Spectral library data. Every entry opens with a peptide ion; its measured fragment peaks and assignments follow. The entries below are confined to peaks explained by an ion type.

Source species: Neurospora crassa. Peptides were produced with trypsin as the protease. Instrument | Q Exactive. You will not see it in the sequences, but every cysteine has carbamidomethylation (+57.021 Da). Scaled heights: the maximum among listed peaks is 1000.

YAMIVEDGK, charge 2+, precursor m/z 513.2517
```text
104.053[139] imm. M
129.102[247] y1-H2O
130.086[48] y1-NH3
136.076[1000] imm. Y
147.113[73] y1
175.090[27] internal-AM-CO
185.165[59] internal-IV-CO
186.123[51] y2-H2O
187.107[20] y2-NH3
201.124[32] internal-VE-CO
203.085[47] internal-AM
204.134[291] y2
207.113[547] a2
213.160[50] internal-IV
217.137[198] internal-MI-CO
229.117[38] internal-VE
235.107[318] b2
245.132[114] internal-MI
301.151[31] y3-H2O
316.169[49] internal-AMI
319.161[245] y3
344.146[49] internal-VED
344.199[31] internal-MIV
366.148[37] b3
430.193[103] y4-H2O
448.203[175] y4
529.262[28] y5-H2O
547.272[274] y5
660.355[152] y6
791.395[122] y7
862.432[56] y8
```
Certainty: 0.99

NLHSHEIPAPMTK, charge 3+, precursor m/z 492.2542
```text
102.055[389] imm. E
104.053[101] imm. M
110.072[754] imm. H
116.071[88] y2-NH3++
129.102[880] y1-H2O
130.086[259] y1-NH3
141.102[235] internal-PA-CO
147.113[327] y1
169.097[244] internal-PA
200.139[305] a2
201.105[110] internal-PM-CO
225.098[172] internal-HS
229.100[232] internal-PM
230.150[115] y2-H2O
248.160[466] y2
266.150[112] internal-PAP
267.108[89] internal-HE
295.145[170] b5++
322.676[151] y6++
330.149[206] internal-PMT
347.182[96] b3-H2O
354.139[118] internal-SHE
359.665[188] b6++
365.192[139] b3
379.200[49] y3
452.222[138] b4
458.240[103] y4-H2O
476.254[1000] y4
547.290[140] y5
561.289[162] a5
571.268[125] b5-H2O
589.286[209] b5
644.344[413] y6
718.325[266] b6
```
Certainty: 0.99

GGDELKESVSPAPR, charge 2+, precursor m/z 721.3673
```text
102.055[68] imm. E
112.087[41] imm. R-NH3
158.092[71] y1-NH3
175.119[426] y1
215.139[121] internal-EL-CO
230.077[335] b3
242.185[58] internal-LK
243.134[51] internal-EL
245.076[214] internal-DE
255.145[144] y2-NH3
302.097[58] internal-GDE
331.124[57] a4
341.107[135] b4-H2O
358.161[115] internal-DEL
359.120[283] b4
440.261[289] y4
444.206[164] a5
472.201[61] b5
485.765[158] y9++
527.294[399] y5
626.356[143] y6
713.394[649] y7
729.338[48] b7
824.413[152] y8-H2O
842.435[1000] y8
970.529[670] y9
1083.599[73] y10
```
Certainty: 0.99

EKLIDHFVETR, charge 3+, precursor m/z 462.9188
```text
102.055[170] a1
110.072[1000] imm. H
120.081[990] imm. F
158.092[129] y1-NH3
175.119[468] y1
225.098[103] internal-DH-CO
234.145[188] b4-NH3++
240.134[379] b2-H2O
253.093[209] internal-DH
258.145[104] b2
259.139[97] y2-NH3
276.167[713] y2
353.219[114] b3-H2O
366.177[107] internal-IDH
394.705[222] y6++
405.209[262] y3
452.217[140] y7++
504.278[515] y4
565.302[75] y9++
651.346[635] y5
718.386[104] b6-H2O
788.403[176] y6
903.432[171] y7
```
Certainty: 0.99

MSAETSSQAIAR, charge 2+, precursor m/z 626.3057
```text
101.072[88] imm. Q
102.055[72] imm. E
104.053[500] imm. M
131.082[79] internal-SA-CO
158.092[99] y1-NH3
159.077[270] internal-SA
173.091[80] internal-AE-CO
175.119[704] y1
191.085[418] a2
201.069[373] b2-H2O
201.088[252] internal-AE
219.080[343] b2
246.157[149] y2
272.106[742] b3-H2O
287.134[103] internal-SQA
288.118[117] internal-SAE
290.117[98] b3
359.239[106] y3
400.221[86] internal-SQAI
430.280[129] y4
541.309[85] y5-NH3
645.363[377] y6
732.398[718] y7
833.445[1000] y8
962.502[505] y9
1033.516[362] y10
1120.552[320] y11
```
Certainty: 0.99